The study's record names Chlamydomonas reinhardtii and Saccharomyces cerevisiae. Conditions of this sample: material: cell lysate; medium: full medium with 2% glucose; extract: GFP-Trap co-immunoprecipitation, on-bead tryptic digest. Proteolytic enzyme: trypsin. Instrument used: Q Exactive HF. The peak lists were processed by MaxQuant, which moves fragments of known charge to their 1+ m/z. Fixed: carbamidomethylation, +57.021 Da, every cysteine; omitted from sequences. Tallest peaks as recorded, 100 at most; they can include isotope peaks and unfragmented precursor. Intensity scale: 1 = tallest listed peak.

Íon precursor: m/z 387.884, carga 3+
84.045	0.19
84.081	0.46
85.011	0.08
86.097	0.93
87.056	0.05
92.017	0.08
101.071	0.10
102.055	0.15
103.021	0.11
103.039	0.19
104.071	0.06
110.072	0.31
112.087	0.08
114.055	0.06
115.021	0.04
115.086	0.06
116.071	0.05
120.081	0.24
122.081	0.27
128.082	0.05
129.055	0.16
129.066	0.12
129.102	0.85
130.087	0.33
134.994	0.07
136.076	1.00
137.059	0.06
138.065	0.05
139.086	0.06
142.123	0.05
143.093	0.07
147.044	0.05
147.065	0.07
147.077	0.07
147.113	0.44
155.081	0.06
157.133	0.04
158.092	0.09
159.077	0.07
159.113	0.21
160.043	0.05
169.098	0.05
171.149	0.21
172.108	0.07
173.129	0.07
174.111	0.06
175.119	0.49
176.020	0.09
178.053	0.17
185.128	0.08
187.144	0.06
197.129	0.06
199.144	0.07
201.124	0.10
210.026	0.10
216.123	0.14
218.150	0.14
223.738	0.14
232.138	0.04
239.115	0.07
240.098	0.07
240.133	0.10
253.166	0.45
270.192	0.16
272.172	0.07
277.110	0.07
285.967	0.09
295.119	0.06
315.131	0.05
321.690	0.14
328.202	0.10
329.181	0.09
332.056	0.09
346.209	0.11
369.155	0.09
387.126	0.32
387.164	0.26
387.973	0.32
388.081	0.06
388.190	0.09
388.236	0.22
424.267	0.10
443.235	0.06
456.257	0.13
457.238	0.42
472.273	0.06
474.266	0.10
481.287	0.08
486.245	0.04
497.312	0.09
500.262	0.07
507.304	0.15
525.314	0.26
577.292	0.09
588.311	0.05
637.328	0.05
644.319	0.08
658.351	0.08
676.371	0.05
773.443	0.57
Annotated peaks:
ion	m/z
y1 +K	147.113
y2 +A	218.150
y3 +Q	346.209
y4 +Q	474.266
y5 +Y	637.328
b2 +LR	270.192
b4 +PG	424.267
b5 +T	525.314
y1-H2O	129.102
y1-NH3	130.087
y2-NH3	201.124
y3-NH3	329.181
y4-H2O	456.257
y4-NH3	457.238
b2-NH3	253.166
b3-H2O(2+)	175.119
b5-H2O	507.304
imm. Q-NH3	84.045
imm. K-NH3	84.081
imm. L/I	86.097
imm. Q	101.071
imm. R-NH3	112.087
imm. Y	136.076
Shortlist:
- LRPGTYQQAK	very high
PTMs: none; Theoretical neutral mass: 1160.6302 Da; Matched intensity: 46%; Bond coverage: 7 of 9; Protein's organism: Saccharomyces cerevisiae; Observed mass: 1160.630 Da